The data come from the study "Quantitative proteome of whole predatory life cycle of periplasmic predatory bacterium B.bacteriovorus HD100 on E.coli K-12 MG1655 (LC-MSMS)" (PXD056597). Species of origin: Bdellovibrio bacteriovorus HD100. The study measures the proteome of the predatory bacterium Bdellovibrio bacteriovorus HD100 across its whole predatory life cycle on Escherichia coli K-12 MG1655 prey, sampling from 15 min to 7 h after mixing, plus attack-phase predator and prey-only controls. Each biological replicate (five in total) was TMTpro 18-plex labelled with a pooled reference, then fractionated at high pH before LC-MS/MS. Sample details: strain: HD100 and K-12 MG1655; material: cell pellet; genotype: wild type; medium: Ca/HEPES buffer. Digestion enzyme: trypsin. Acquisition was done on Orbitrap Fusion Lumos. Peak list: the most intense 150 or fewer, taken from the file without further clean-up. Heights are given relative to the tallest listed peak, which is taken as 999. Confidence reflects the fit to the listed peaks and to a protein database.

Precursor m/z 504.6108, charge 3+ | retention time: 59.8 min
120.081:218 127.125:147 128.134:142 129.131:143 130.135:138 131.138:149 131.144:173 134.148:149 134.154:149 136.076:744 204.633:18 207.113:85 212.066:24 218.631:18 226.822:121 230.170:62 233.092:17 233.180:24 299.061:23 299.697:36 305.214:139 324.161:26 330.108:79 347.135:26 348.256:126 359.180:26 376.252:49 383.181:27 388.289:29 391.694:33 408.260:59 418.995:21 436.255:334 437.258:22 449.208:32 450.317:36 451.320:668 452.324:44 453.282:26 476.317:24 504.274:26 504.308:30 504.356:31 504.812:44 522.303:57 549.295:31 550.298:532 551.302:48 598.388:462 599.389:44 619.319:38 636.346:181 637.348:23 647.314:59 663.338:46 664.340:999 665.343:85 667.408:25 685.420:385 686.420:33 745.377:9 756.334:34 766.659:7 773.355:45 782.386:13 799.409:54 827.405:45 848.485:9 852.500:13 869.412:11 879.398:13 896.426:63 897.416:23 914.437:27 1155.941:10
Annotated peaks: 120.081 imm. F | 127.125 reporter ion | 128.134 reporter ion | 129.131 reporter ion | 130.135 reporter ion | 131.138 reporter ion | 131.144 reporter ion | 134.148 reporter ion | 134.154 reporter ion | 136.076 imm. Y | 299.697 y2++ | 305.214 cleaved tag | 408.260 a1 | 436.255 b1 | 437.258 b1 isotope | 451.320 y1 | 452.324 y1 isotope | 522.303 a2 | 550.298 b2 | 551.302 b2 isotope | 598.388 y2 | 599.389 y2 isotope | 636.346 a3 | 637.348 a3 isotope | 647.314 b3-NH3 | 664.340 b3 | 665.343 b3 isotope | 667.408 y3-H2O | 685.420 y3 | 686.420 y3 isotope | 799.409 a4 | 827.405 b4 | 848.485 y4 | 896.426 b5-H2O | 897.416 b5-NH3 | 914.437 b5
Top candidate: (+304.21)-MNNYSFK(+304.21)
Confidence: 99%
Modified residues: a TMTpro tag on the N-terminus and a TMTpro tag on K7
Bond coverage: 6 of 6
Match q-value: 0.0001
From protein: Putative Ni,Fe-hydrogenase I cytochrome b subunit (Bd1410, Q6MN52)
Stretches of unproven order: none